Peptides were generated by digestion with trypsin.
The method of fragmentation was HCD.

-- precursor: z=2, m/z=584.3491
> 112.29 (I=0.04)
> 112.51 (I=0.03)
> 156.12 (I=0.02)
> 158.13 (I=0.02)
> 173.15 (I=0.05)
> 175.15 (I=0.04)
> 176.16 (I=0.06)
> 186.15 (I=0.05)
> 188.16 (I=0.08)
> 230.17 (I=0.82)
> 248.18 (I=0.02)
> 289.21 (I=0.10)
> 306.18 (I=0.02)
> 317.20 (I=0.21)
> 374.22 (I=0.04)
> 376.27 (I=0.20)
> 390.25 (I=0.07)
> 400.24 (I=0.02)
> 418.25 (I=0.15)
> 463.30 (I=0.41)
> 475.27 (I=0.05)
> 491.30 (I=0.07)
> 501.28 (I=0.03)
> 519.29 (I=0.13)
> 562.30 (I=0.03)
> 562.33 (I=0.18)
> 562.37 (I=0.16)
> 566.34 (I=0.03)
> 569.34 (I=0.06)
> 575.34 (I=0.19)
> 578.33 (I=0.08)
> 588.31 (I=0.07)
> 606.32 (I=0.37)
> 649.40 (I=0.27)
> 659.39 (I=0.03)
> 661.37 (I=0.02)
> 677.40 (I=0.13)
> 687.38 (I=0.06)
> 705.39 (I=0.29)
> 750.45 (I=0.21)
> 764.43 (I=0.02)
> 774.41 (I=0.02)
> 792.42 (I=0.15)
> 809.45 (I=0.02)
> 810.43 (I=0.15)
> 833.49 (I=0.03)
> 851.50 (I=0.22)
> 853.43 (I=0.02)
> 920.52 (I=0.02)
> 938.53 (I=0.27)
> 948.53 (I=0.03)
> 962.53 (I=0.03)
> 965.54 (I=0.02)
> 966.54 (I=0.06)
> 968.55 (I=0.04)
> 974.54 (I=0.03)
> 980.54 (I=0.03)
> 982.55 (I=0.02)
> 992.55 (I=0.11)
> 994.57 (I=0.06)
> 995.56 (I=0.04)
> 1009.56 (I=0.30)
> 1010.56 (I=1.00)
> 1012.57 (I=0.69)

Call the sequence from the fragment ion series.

The neutral mass is 1166.684 Da for the 2+ precursor at m/z 584.3491.

y series, read from the C-terminus, beginning at water plus a proton (19.018):
y1 376.27: +357.25 = K(+229.16)
y2 463.30: +87.03 = S
y3 562.37: +99.07 = V
y4 649.40: +87.03 = S
y5 750.45: +101.05 = T
y6 851.50: +101.05 = T
Difference between MH+ and the last y ion: 316.19 = S with the terminal +229.16

b series from the N-terminal end, starting value H+ (1.007):
b1 317.20: +316.19 = S with the terminal +229.16
b2 418.25: +101.05 = T
b3 519.29: +101.04 = T
b4 606.32: +87.03 = S
b5 705.39: +99.07 = V
b6 792.42: +87.03 = S
Mass difference, last b ion to MH+ minus H2O: 357.26 = K(+229.16)

Matched to [+229.1629]-STTSVSK[+229.1629], 1166.691 Da calc.

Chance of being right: 99%
Interpreted peaks: 230.17 -> whole tag; 289.21 -> a1; 317.20 -> b1; 376.27 -> y1; 390.25 -> a2; 400.24 -> b2-H2O; 418.25 -> b2; 463.30 -> y2; 491.30 -> a3; 501.28 -> b3-H2O; 519.29 -> b3; 562.37 -> y3; 575.34 -> p-H2O++; 578.33 -> a4; 588.31 -> b4-H2O; 606.32 -> b4; 649.40 -> y4; 677.40 -> a5; 687.38 -> b5-H2O; 705.39 -> b5; 750.45 -> y5; 764.43 -> a6; 774.41 -> b6-H2O; 792.42 -> b6; 833.49 -> y6-H2O; 851.50 -> y6